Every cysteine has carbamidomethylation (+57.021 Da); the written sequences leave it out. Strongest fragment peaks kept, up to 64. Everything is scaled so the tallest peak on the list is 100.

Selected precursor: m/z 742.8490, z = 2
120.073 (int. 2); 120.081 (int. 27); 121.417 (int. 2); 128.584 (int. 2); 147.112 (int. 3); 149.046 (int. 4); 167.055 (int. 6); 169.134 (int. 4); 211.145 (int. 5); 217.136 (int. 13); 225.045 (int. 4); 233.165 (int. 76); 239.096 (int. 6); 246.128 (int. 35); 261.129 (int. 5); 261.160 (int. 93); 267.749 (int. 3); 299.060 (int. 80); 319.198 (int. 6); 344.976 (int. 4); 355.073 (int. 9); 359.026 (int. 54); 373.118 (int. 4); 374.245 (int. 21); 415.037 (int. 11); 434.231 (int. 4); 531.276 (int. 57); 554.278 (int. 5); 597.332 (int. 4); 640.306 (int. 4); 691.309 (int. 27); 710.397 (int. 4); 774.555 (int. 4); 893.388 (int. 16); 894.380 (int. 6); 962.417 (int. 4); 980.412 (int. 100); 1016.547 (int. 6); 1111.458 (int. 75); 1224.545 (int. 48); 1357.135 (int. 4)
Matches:
1. LFLMSW[Oxidation]CPDTAK, firm, 99%
Molecular formula: C67H101N15O19S2
Calculated mass: 1483.6840 Da
Error: -0.3 ppm
Cleavages seen: 9 of 11
Observed mass: 1483.683 Da
Order not shown by the fragments: L1-F2, T10-A11
Interpreted peaks: 120.081 = imm. F; 147.112 = y1; 233.165 = a2; 261.160 = b2; 319.198 = y3; 373.118 = internal-CPD; 374.245 = b3; 434.231 = y4; 531.276 = y5; 691.309 = y6; 893.388 = y7; 962.417 = y8-18; 980.412 = y8; 1111.458 = y9; 1224.545 = y10

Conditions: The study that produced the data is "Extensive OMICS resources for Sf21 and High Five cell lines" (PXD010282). Species in the dataset: Spodoptera frugiperda and Trichoplusia ni. The sample: strain: High Five; material: cells; extract: tryptic peptides, high pH reversed-phase prefractionated; method: MaxQuant Andromeda peak list, HCD FTMS. Digest: trypsin. These are deconvoluted peaks, so an ion of higher charge, the precursor included, can appear at its 1+ m/z.